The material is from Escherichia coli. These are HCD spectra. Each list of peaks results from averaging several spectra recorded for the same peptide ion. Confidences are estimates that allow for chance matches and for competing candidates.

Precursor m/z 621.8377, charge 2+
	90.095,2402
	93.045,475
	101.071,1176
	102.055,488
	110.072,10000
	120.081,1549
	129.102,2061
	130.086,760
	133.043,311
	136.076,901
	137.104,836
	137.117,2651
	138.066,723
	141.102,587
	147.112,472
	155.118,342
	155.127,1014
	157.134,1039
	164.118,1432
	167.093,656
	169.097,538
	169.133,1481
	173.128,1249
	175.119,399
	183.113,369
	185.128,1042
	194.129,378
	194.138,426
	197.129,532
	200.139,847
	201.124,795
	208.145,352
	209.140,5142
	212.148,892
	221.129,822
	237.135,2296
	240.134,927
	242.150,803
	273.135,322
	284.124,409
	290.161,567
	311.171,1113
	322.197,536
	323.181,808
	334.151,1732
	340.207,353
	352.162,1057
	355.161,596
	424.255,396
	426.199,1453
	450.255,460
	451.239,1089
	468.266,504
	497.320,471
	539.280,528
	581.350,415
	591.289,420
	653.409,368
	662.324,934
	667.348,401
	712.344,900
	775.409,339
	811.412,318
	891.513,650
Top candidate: HVDPAAAIQQGK[Label:13C(6)15N(2)] (0.99)
Molecular formula: C47[13C]6H87N15[15N]2O17
Calculated monoisotopic mass: 1241.6608 Da
Backbone bonds with an ion: 8 of 11
Source protein: Fumarate reductase iron-sulfur subunit (frdB, P0AC47)
Order taken from the database: H1-V2, P4-A6
What each peak is: 155.127 y1, 212.148 y2, 340.207 y3, 468.266 y4, 581.350 y5, 891.513 y9, 237.135 b2, 352.162 b3, 591.289 b6, 662.324 b7, 775.409 b8, 137.117 y1-H2O, 194.138 y2-H2O, 322.197 y3-H2O, 323.181 y3-NH3, 450.255 y4-H2O, 451.239 y4-NH3, 334.151 b3-H2O, 209.140 a2, 141.102 internal PA-CO, 157.134 internal AI-CO, 169.097 internal PA, 185.128 internal AI, 240.134 internal PAA, 242.150 internal IQ, 284.124 internal DPA, 311.171 internal PAAA, 355.161 internal DPAA, 424.255 internal PAAAI, 101.071 imm. Q, 110.072 imm. H